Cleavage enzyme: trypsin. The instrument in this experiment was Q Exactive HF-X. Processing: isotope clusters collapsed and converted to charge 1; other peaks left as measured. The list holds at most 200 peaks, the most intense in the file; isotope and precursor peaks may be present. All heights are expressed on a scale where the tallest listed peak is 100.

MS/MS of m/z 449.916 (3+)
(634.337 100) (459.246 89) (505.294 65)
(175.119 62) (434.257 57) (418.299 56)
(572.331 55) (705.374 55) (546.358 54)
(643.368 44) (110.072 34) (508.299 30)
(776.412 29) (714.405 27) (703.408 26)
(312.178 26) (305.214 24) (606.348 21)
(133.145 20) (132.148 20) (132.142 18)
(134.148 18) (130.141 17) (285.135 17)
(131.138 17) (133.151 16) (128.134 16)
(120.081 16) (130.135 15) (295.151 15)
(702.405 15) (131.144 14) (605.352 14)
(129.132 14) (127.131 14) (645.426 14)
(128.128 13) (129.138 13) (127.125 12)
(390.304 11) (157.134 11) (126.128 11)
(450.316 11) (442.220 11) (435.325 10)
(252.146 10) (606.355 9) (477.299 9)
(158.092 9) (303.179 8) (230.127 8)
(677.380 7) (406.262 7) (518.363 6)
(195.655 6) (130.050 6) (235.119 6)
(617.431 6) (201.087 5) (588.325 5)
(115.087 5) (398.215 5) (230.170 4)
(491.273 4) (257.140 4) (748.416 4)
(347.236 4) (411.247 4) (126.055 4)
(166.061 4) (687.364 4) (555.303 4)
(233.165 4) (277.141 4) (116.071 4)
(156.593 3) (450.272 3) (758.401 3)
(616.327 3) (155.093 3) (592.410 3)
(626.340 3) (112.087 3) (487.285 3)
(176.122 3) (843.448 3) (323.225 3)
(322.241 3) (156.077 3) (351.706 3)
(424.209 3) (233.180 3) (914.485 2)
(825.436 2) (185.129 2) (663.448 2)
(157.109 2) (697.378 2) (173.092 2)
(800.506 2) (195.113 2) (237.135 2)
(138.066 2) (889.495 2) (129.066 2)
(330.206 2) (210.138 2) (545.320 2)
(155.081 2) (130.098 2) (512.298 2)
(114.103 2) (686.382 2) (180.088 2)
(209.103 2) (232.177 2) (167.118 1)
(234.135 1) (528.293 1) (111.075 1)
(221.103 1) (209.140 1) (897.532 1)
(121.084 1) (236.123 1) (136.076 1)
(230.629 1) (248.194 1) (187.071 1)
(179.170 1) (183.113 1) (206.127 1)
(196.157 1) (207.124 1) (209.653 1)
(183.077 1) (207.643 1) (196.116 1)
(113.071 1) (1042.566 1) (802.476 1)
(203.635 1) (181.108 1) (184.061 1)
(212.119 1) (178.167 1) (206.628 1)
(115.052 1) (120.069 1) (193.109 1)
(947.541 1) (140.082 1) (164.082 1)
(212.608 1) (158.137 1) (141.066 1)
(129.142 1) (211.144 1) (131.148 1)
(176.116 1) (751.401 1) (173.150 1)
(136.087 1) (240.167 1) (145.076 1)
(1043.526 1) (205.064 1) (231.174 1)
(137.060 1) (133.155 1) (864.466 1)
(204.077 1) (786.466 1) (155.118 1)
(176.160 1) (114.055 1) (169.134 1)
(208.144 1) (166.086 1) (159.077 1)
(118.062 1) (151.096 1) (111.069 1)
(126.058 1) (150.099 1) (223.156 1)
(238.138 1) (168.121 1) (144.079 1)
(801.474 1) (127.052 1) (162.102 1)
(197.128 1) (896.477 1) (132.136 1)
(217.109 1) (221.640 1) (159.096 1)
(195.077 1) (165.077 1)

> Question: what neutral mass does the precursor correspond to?
Neutral mass: 1346.726 Da; formula: (m/z − 1.00728) × 3.

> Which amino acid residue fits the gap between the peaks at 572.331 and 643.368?
The spacing comes out at 71.037. That corresponds to alanine (A), residue mass 71.037.

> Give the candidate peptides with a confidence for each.
[TMTpro]-EAEAAIFHR
Match confidence: near certain, 99%

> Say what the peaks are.
110.072 imm. H, 111.075 imm. H iso1, 112.087 imm. R-NH3, 120.081 imm. F, 121.084 imm. F iso1, 126.128 reporter, 127.125 reporter, 127.131 reporter, 128.128 reporter, 128.134 reporter, 129.132 reporter, 129.138 reporter, 129.142 reporter, 130.135 reporter, 130.141 reporter, 131.138 reporter, 131.144 reporter, 131.148 reporter, 132.136 reporter, 132.142 reporter, 132.148 reporter, 133.145 reporter, 133.151 reporter, 133.155 reporter, 134.148 reporter, 156.593 y2 2+, 157.109 y1-H2O, 157.134 int. AI-CO, 158.092 y1-NH3, 158.137 int. AI-CO iso1, 159.096 y1-NH3 iso1, 173.092 int. AE-CO, 175.119 y1, 176.122 y1 iso1, 183.077 int. AE-H2O, 185.129 int. AI, 201.087 int. AE, 230.127 y3 2+, 230.629 y3 2+ iso1, 257.140 int. FH-CO, 285.135 int. FH, 295.151 y2-NH3, 305.214 cleaved tag, 312.178 y2, 398.215 int. IFH, 406.262 a1, 434.257 b1, 442.220 y3-NH3, 459.246 y3, 477.299 a2, 487.285 b2-H2O, 505.294 b2, 555.303 y4-NH3, 572.331 y4, 606.348 a3, 616.327 b3-H2O, 626.340 y5-NH3, 634.337 b3, 643.368 y5, 677.380 a4, 687.364 b4-H2O, 697.378 y6-NH3, 705.374 b4, 714.405 y6, 748.416 a5, 758.401 b5-H2O, 776.412 b5, 825.436 y7-H2O, 843.448 y7, 889.495 b6, 896.477 y8-H2O, 914.485 y8

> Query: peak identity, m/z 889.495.
You are looking at b6 at m/z 889.495, which corresponds to the first 6 residues (EAEAAI), charge 1+.

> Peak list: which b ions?
b1, b2, b3, b4, b5 and b6.

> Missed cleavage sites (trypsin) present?
Zero.